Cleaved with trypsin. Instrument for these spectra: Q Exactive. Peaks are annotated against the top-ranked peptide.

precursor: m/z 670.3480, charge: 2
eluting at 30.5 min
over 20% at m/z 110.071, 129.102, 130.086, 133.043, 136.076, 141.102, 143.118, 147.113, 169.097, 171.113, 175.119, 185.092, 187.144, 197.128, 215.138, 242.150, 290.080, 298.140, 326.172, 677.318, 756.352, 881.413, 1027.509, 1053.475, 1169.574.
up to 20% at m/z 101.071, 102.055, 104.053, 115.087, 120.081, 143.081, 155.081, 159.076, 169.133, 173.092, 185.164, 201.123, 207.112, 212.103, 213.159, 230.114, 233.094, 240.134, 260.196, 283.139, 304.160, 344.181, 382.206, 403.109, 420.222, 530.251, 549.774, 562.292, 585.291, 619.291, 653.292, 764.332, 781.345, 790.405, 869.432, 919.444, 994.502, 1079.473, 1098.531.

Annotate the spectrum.
143.118 a2, 171.113 b2, 129.102 y1-H2O, 756.352 y6, 242.150 b3, 147.113 y1, 110.071 immonium H, 130.086 y1-NH3, 1027.509 y9, 1169.574 y11, 212.103 int. AAS-H2O, 102.055 immonium E, 619.291 y5, 260.196 y2, 1098.531 y10, 585.291 y11++, 869.432 y7, 382.206 b5-H2O, 549.774 y10++, 230.114 int. AAS

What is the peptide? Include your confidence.
AVAASALHDDELK - 0.99

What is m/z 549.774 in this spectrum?
Peak m/z 549.774 -> y10++: the last 10 residues (ASALHDDELK), charge 2+.

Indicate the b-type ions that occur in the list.
b2 and b3.

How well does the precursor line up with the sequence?
+2.6 ppm, based on a calculated m/z of 670.3462.

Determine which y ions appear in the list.
y1, y2, y5, y6, y7, y9, y10 and y11.